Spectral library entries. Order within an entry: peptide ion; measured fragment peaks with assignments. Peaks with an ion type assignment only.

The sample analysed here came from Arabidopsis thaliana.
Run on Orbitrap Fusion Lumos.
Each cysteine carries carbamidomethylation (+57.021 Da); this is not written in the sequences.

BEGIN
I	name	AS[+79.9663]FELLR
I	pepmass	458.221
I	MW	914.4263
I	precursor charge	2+
120.081(11) <imm F>
141.066(10) <b2-H3PO4>
158.093(3) <y1-NH3>
175.119(30) <y1>
239.043(5) <b2>
271.177(6) <y2-NH3>
288.134(5) <b3-H3PO4>
288.203(23) <y2>
373.714(4) <y6-H3PO4++>
384.261(4) <y3-NH3>
401.287(70) <y3>
409.232(19) <precursor-H3PO4++>
417.177(4) <b4-H3PO4>
512.320(19) <y4-H2O>
530.330(100) <y4>
677.399(21) <y5>
746.421(18) <y6-H3PO4>
END
Est. probability: 99%

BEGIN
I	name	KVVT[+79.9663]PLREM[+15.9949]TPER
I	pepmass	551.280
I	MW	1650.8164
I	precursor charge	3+
175.119(13) <y1>
200.176(3) <a2>
210.160(3) <b2-H2O>
211.144(8) <b2-NH3>
228.171(8) <b2>
309.228(3) <b3-H2O>
327.239(5) <b3>
401.215(4) <y3>
410.277(24) <b4-H3PO4>
467.722(3) <y7++>
518.620(60) <precursor-H3PO4+++>
524.270(11) <y8++>
529.947(28) <precursor-CH4SO+++>
540.793(35) <y9-CH4SO++>
545.276(3) <precursor-H2O+++>
545.604(24) <precursor-NH3+++>
563.785(3) <y9-H2O++>
564.282(5) <y9-NH3++>
572.793(90) <y9++>
614.311(45) <y10-H3PO4++>
654.295(4) <y10-H2O++>
663.301(3) <y10++>
663.846(100) <y11-H3PO4++>
680.834(7) <y11-CH4SO++>
712.834(27) <y11++>
713.387(35) <y12-H3PO4++>
730.372(8) <y12-CH4SO++>
739.358(3) <b12++>
762.369(28) <y12++>
END
Est. probability: 99%